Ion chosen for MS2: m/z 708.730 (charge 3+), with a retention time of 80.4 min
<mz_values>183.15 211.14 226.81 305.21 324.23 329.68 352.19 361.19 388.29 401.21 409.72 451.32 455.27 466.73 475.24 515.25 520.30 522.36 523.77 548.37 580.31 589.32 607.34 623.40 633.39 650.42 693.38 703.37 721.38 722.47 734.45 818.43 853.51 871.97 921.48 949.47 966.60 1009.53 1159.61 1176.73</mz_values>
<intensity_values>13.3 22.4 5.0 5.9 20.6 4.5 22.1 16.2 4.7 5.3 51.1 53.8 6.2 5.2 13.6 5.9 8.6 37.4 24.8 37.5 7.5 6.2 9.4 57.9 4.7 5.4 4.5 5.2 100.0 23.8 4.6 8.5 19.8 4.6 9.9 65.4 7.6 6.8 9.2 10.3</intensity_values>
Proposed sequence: [TMTpro]-INTW[Trp->Kynurenin]ADVNPAWPK[TMTpro] (tentative, 40%)
Neutral mass: 2123.168 Da
Peak assignments: 305.21 [intact tag] | 451.32 [y1+] | 548.37 [y2+] | 607.34 [y8-NH3++] | 633.39 [b3+] | 734.45 [y3+] | 1009.53 [b6+]

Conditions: The digesting enzyme was trypsin. The measurements were made on Orbitrap Fusion Lumos.